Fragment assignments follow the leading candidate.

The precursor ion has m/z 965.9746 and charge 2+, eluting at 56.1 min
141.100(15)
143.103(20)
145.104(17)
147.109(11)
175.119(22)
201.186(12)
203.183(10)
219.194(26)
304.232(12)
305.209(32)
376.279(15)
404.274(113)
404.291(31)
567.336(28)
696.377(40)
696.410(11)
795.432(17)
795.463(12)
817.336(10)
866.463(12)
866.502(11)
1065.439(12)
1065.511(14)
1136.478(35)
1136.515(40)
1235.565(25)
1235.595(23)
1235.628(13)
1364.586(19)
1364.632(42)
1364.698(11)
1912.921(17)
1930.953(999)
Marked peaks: 175.119 -> y1, 1136.515 -> y9, 1235.595 -> y10, 1364.632 -> y11, 404.274 -> b1, 567.336 -> b2, 696.377 -> b3, 795.463 -> b4, 866.502 -> b5, 1364.698 -> b9, 376.279 -> a1, 1930.953 -> parent
Possible sequences:
1) (+304.21)-VYEVATFYSMFNR [0.99]
PTMs: an iTRAQ 8-plex tag on the N-terminus
Molecular formula: C83[13C]7H131N20[15N]O24S
Calculated mass: 1929.9602 Da
Matched intensity: 79%
Bonds covered: 7 of 12
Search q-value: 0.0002
Residues whose order the peaks leave open: T6-S9, M10-N12

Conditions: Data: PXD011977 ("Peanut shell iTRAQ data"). The sample originates from Arachis hypogaea. Sample details: run type: fraction series; material: shell; extract: high-pH reversed-phase peptide fraction; itraq channels: mixed treatment conditions. Proteolysis: trypsin. The data come from TripleTOF 5600.